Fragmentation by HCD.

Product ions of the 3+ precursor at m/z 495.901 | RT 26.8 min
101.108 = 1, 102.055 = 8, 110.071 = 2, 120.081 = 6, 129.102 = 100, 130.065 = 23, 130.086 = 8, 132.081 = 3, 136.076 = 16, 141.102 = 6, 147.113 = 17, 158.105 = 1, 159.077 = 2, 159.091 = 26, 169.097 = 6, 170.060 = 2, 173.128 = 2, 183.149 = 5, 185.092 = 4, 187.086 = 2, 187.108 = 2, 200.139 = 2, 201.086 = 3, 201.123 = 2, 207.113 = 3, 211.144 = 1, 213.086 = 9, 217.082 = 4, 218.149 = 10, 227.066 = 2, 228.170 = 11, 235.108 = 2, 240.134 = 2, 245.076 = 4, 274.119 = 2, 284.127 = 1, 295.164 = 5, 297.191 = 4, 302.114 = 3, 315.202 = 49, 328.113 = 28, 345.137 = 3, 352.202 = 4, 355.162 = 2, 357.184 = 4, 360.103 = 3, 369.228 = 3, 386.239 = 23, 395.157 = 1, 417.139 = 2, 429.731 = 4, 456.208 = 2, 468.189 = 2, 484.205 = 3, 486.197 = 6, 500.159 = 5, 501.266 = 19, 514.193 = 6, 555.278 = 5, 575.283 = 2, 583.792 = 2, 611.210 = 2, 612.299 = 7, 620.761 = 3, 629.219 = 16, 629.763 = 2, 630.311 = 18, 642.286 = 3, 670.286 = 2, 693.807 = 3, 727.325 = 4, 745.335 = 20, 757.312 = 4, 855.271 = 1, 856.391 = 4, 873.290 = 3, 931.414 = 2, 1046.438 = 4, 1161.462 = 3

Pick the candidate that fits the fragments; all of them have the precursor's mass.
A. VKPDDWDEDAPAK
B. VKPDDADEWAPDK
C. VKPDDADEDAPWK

A, which is VKPDDWDEDAPAK. b and y ions matched in the spectrum: 16 for A, 9 for B and 9 for C.

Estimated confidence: 99%
Assigned peaks: 101.108 (immonium K) | 102.055 (immonium E) | 129.102 (y1-H2O) | 130.086 (y1-NH3) | 141.102 (internal-AP-CO) | 147.113 (y1) | 158.105 (y3^2) | 159.091 (immonium W) | 169.097 (internal-AP) | 185.092 (internal-PD-CO) | 200.139 (y2-H2O) | 201.123 (y2-NH3) | 211.144 (b2-NH3) | 213.086 (internal-PD) | 217.082 (internal-DE-CO) | 218.149 (y2) | 227.066 (internal-DE-H2O) | 228.170 (b2) | 240.134 (internal-APA) | 245.076 (internal-DE) | 274.119 (internal-DW-CO) | 297.191 (y3-H2O) | 302.114 (internal-DW) | 315.202 (y3) | 328.113 (internal-PDD) | 355.162 (internal-DAPA) | 360.103 (internal-DED) | 386.239 (y4) | 417.139 (internal-DDW) | 456.208 (internal-KPDD) | 484.205 (b8-H2O^2) | 501.266 (y5) | 514.193 (internal-PDDW) | 555.278 (b5) | 612.299 (y6-H2O) | 620.761 (y11-H2O^2) | 629.219 (internal-PDDWD) | 629.763 (y11^2) | 630.311 (y6) | 670.286 (b12^2) | 693.807 (y12^2) | 727.325 (y7-H2O) | 745.335 (y7) | 931.414 (y8) | 1046.438 (y9) | 1161.462 (y10)